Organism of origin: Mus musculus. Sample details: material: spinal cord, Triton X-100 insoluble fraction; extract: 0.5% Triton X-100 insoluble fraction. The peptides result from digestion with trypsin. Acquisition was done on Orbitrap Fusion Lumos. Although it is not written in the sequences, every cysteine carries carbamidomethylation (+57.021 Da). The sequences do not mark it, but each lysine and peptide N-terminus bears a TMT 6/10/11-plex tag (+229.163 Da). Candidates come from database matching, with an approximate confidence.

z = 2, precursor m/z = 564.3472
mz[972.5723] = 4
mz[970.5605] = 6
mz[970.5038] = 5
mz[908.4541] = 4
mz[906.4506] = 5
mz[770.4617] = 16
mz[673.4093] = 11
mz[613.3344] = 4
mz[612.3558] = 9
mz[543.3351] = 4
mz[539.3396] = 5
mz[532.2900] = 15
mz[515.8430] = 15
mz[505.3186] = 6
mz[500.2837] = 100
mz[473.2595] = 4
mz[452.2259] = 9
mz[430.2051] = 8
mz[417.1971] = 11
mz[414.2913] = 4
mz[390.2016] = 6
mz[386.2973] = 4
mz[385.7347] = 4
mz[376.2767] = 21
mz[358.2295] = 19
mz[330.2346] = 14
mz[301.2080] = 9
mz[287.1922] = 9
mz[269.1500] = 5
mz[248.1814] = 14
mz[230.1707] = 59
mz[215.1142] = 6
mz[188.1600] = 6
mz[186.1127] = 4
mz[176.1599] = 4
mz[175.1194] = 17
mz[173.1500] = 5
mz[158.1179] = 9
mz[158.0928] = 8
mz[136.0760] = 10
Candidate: GAPPAEK
Probability correct: 0.95
Next best: nothing close
Share of listed intensity explained: 33%; Bond coverage: 5 of 6; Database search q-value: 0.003; Taxon: Mus musculus; Observed mass: 1126.680 Da; Order not fixed by the main ion series: P4-A5
Peak identities: whole tag 230.1707 | b1 287.1922 | a2 330.2346 | b2 358.2295 | y1 376.2767 | y5^2 385.7347 | y2 505.3186 | y4 673.4093 | y5 770.4617